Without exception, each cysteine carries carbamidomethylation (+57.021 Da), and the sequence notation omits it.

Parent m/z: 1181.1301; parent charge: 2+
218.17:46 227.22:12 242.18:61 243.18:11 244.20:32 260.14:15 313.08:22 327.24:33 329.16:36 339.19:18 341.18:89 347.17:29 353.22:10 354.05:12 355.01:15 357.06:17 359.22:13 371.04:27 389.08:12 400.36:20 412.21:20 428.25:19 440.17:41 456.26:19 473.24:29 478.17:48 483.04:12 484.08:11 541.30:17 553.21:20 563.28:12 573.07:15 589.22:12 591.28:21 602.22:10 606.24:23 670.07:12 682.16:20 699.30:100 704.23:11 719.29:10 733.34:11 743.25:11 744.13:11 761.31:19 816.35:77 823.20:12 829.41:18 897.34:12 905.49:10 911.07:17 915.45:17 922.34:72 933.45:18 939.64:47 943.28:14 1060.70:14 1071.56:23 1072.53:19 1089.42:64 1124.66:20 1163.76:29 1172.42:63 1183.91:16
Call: IAGLEGYGLSISERVPLQMEAK - low, 50%; alternatively IAGLEGYGLSISERVPIQMEAK - low, 50%
The sequence fits with Ile and with Leu.
Peak labels (top candidate): y2 at 218.17, y3 at 347.17, y4 at 478.17, y5 at 606.24, y6 at 719.29, y7 at 816.35, y8 at 915.45, y9 at 1071.56, y15++ at 829.41, y16++ at 911.07, y17++ at 939.64, y19++ at 1060.70, y20++ at 1089.42, y21++ at 1124.66, b3 at 242.18, b6 at 541.30, b7 at 704.23, b8 at 761.31, y3-H2O at 329.16, y5-NH3 at 589.22, b8-H2O at 743.25, a4 at 327.24, a5 at 456.26, a8 at 733.34, a10 at 933.45, parent-H2O++ at 1172.42, y9 iso1 at 1072.53

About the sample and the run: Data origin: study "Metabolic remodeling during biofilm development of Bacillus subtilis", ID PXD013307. Biological source: Bacillus subtilis subsp. subtilis NCIB 3610 = ATCC 6051 = DSM 10. The sample: strain: NCIB 3610; material: pellicle biofilm cells; time: 28 h. Peptides were produced with trypsin as the protease. Fragmentation: HCD. Fragments were measured at unit resolution, so match them within 0.5 m/z.